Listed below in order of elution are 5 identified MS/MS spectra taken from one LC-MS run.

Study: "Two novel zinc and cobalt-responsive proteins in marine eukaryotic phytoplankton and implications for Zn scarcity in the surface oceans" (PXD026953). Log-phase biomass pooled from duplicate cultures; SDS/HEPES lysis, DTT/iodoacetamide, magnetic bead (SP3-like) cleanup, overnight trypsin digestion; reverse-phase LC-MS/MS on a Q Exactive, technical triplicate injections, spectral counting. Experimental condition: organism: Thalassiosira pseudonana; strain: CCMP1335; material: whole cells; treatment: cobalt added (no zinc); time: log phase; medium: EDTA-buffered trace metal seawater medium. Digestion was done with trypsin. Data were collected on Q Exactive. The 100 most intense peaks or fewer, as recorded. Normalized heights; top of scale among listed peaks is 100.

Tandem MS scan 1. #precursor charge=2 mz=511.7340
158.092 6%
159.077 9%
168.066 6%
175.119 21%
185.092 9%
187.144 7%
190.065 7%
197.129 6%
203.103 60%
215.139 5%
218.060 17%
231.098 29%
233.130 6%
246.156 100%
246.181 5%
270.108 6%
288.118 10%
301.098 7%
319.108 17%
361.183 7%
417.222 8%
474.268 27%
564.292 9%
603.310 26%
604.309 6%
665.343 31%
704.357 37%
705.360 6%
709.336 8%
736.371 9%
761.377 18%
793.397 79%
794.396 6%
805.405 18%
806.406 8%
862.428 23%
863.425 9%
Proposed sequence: C[Carbamidomethyl]GTTELDAR - 99%
Interpreted peaks:
- y1, 175.12
- y2, 246.16
- y3, 361.18
- y4, 474.27
- y5, 603.31
- y6, 704.36
- y7, 805.41
- y8, 862.43
- b2, 218.06
- b3, 319.11
- y1-NH3, 158.09
- b3-H2O, 301.10
- a2, 190.07
- int GT, 159.08
- int TT-H2O, 185.09
- int TT, 203.10
- int TE, 231.10
- y5 isotope, 604.31
- y6 isotope, 705.36
- y7 isotope, 806.41
- y8 isotope, 863.43

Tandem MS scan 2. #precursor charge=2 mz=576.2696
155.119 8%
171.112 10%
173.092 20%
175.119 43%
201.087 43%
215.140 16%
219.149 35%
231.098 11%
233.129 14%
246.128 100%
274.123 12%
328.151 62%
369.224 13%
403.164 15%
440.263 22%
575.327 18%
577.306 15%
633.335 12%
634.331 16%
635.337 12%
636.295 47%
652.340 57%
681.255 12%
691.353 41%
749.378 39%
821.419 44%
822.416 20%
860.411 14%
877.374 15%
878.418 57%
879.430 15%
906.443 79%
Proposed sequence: C[Carbamidomethyl]IEITSGESR - 90%
Interpreted peaks:
- y1, 175.12
- y6, 636.30
- y7, 749.38
- y8, 878.42
- b2, 274.12
- b3, 403.16
- y8-H2O, 860.41
- a2, 246.13

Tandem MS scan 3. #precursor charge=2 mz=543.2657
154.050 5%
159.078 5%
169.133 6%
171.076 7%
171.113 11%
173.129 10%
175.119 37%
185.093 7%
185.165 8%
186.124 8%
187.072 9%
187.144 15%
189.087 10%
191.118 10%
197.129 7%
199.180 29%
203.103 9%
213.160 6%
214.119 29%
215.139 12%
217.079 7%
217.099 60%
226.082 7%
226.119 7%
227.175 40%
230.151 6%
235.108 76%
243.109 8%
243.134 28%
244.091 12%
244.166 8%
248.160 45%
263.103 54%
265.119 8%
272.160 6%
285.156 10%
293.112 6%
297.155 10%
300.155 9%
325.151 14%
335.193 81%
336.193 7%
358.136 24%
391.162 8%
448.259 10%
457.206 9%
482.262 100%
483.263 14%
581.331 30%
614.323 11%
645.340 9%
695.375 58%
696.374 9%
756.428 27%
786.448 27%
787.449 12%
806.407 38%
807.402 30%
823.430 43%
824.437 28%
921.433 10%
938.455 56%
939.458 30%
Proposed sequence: FDQNVFSTK - 99%
Interpreted peaks:
- y2, 248.16
- y3, 335.19
- y4, 482.26
- y5, 581.33
- y6, 695.38
- y7, 823.43
- y8, 938.46
- b2, 263.10
- b3, 391.16
- y2-H2O, 230.15
- y7-NH3, 806.41
- y8-NH3, 921.43
- a2, 235.11
- int ST-H2O, 171.08
- int NV-CO, 186.12
- int ST, 189.09
- int NV, 214.12
- int QN, 243.11
- int DQ, 244.09
- int DQN, 358.14
- int DQNV, 457.21
- y3 isotope, 336.19
- y4 isotope, 483.26
- y6 isotope, 696.37
- y7 isotope, 824.44
- y8 isotope, 939.46

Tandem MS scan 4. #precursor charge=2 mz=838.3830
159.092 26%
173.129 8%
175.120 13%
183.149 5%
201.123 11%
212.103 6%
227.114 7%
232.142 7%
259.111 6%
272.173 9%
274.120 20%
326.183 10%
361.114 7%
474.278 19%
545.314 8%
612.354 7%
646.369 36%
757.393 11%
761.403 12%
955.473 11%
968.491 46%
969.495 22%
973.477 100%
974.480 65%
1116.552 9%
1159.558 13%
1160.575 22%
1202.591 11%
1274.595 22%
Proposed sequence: VGGGMDWPDDGLMIGR - 90%
Interpreted peaks:
- y1, 175.12
- y2, 232.14
- y6, 646.37
- y7, 761.40
- y9, 973.48
- y10, 1159.56
- y11, 1274.60
- y9-H2O, 955.47
- immonium W, 159.09
- y9 isotope, 974.48

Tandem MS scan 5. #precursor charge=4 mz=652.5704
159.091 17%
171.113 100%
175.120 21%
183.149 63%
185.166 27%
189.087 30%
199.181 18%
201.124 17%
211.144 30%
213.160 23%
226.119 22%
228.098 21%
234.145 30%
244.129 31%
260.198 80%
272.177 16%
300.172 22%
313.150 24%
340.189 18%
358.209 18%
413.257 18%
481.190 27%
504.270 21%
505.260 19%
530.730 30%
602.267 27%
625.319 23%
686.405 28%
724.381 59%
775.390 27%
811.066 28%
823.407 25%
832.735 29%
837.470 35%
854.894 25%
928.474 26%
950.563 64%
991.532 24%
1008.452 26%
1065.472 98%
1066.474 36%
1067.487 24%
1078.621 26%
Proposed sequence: LGSTSDKPIFLVM[Oxidation]HGGSGSTDDEIK - 90%
Interpreted peaks:
- y2, 260.20
- y4, 504.27
- y10, 1008.45
- y11, 1065.47
- y16 2+, 854.89
- b2, 171.11
- y5-NH3, 602.27
- y11 isotope, 1066.47